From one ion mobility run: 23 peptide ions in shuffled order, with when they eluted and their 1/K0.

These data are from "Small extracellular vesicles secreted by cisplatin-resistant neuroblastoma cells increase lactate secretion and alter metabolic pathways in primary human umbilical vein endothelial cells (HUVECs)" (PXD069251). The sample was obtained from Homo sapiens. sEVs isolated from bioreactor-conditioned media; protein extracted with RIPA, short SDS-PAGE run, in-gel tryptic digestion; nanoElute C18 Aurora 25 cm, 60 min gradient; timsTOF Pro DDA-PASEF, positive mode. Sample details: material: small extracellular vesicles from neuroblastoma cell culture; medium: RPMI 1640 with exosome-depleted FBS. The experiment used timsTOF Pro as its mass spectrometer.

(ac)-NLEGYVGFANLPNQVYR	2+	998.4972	47.9	1.150
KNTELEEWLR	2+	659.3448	29.5	0.947
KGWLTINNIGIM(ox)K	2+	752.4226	34.5	1.037
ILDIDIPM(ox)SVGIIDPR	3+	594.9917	50.4	0.876
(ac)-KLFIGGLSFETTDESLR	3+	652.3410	48.0	0.843
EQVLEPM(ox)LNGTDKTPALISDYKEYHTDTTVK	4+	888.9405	32.8	1.060
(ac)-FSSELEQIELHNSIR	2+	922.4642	43.7	1.174
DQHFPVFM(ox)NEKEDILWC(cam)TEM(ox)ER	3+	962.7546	38.5	0.980
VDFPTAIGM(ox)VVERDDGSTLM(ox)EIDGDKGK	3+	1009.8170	43.4	1.126
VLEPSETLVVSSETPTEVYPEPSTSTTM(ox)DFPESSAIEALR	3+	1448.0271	50.3	1.204
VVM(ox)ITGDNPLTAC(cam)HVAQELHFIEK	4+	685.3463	42.0	0.923
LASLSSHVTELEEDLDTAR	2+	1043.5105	39.0	1.228
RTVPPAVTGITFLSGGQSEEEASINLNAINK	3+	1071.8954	45.0	1.058
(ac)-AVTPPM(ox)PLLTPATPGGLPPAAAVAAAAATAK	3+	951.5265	52.5	1.209
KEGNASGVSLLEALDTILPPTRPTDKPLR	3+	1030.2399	49.2	1.075
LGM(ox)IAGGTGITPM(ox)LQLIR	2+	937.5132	43.0	1.142
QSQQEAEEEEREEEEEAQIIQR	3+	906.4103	25.9	0.965
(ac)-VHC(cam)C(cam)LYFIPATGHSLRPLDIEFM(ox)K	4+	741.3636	44.7	0.940
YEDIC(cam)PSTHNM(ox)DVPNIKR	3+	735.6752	17.2	0.896
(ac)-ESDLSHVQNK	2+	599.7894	11.6	0.916
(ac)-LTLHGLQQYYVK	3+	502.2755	35.9	0.799
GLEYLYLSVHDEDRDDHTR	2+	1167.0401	28.9	1.268
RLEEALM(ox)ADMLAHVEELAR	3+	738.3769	44.6	1.037